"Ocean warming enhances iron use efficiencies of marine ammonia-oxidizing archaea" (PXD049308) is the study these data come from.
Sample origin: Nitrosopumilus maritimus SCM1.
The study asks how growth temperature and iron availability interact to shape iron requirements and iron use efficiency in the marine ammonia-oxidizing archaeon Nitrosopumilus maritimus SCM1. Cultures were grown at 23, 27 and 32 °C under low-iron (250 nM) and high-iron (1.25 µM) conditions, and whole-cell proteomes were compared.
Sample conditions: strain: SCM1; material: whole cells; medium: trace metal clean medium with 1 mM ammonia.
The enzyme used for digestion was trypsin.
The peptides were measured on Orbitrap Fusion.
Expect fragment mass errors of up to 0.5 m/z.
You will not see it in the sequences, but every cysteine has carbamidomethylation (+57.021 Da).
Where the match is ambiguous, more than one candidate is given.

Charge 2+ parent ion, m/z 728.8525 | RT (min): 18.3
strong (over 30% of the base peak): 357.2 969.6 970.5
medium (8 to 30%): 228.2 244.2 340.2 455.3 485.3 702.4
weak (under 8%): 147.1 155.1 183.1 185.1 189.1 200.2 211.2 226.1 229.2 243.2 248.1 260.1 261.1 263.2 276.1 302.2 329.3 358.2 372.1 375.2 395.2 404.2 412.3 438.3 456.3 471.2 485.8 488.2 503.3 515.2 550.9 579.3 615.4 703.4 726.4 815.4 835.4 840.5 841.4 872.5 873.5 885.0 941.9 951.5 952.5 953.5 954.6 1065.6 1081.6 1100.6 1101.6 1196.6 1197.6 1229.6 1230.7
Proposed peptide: LNEMPGLSCPNPK
Estimated confidence: very strong, 99%
Not ruled out: none in contention
PTMs: only the fixed ones | Chemical formula: C61H101N17O20S2 | Intensity explained: 77% | Cleavages seen: 10 of 12 | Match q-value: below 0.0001 | Species: Nitrosopumilus maritimus | Order not shown by the fragments: L1-N2, S8-C9
Fragment ions: 147.1 (y1), 244.2 (y2), 358.2 (y3), 455.3 (y4), 702.4 (y6), 815.4 (y7), 872.5 (y8), 969.6 (y9), 485.3 (y9²⁺), 1100.6 (y10), 550.9 (y10²⁺), 1229.6 (y11), 228.2 (b2), 357.2 (b3), 488.2 (b4), 226.1 (y2-H2O), 438.3 (y4-NH3), 951.5 (y9-H2O), 211.2 (b2-NH3), 471.2 (b4-NH3), 1081.6 (b10-H2O), 1196.6 (b11-NH3), 200.2 (a2), 329.3 (a3), 340.2 (b3-NH3 or y3-H2O), 456.3 (y4 isotope), 703.4 (y6 isotope), 873.5 (y8 isotope), 970.5 (y9 isotope), 1101.6 (y10 isotope), 1230.7 (y11 isotope)